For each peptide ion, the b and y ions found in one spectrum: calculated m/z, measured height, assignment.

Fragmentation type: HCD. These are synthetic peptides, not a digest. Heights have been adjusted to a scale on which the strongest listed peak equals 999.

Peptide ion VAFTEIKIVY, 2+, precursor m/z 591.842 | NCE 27
171.113 [719] "b2"
182.081 [999] "y1"
281.150 [300] "y2"
318.181 [170] "b3"
394.234 [20] "y3"
395.229 [70] "b7^2+"
419.229 [90] "b4"
433.255 [30] "y7^2+"
451.771 [80] "b8^2+"
501.305 [60] "b9^2+"
506.789 [270] "y8^2+"
522.329 [220] "y4"
548.271 [140] "b5"
635.413 [320] "y5"
661.356 [230] "b6"
764.455 [470] "y6"
789.451 [220] "b7"
865.503 [619] "y7"
902.535 [969] "b8"
1001.603 [549] "b9"
1012.571 [569] "y8"
1083.609 [220] "y9"

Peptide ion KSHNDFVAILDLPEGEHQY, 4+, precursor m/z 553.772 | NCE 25
182.081 [80] "y1"
310.140 [10] "y2"
365.169 [20] "b6^2+"
375.873 [10] "b10^3+"
414.216 [10] "b11^3+"
414.704 [40] "b7^2+"
430.183 [859] "y7^2+"
447.199 [20] "y3"
450.222 [160] "b8^2+"
451.910 [10] "b12^3+"
486.725 [40] "y8^2+"
506.764 [340] "b9^2+"
563.306 [120] "b10^2+"
620.820 [999] "b11^2+"
633.263 [110] "y5"
677.362 [170] "b12^2+"
729.331 [10] "b6"
762.305 [100] "y6"
828.400 [40] "b7"
859.358 [360] "y7"
899.437 [90] "b8"
1012.521 [30] "b9"
1240.632 [30] "b11"

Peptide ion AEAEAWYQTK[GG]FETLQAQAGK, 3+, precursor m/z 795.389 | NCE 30
147.113 [40] "y1"
201.087 [999] "b2"
204.134 [150] "y2"
272.124 [490] "b3"
275.171 [240] "y3"
401.167 [170] "b4"
403.230 [150] "y4"
472.204 [110] "b5"
473.254 [10] "y9^2+"
474.267 [280] "y5"
602.326 [290] "y6"
658.283 [100] "b6"
667.857 [70] "y11^2+"
715.410 [200] "y7"
718.381 [160] "y12^2+"
782.410 [80] "y13^2+"
816.457 [350] "y8"
821.346 [60] "b7"
863.942 [220] "y14^2+"
945.500 [310] "y9"
956.981 [150] "y15^2+"
992.500 [100] "y16^2+"
1050.453 [30] "b9"
1057.021 [40] "y17^2+"
1092.568 [529] "y10"
1334.706 [70] "y11"
1435.754 [120] "y12"
1563.812 [40] "y13"
1726.876 [20] "y14"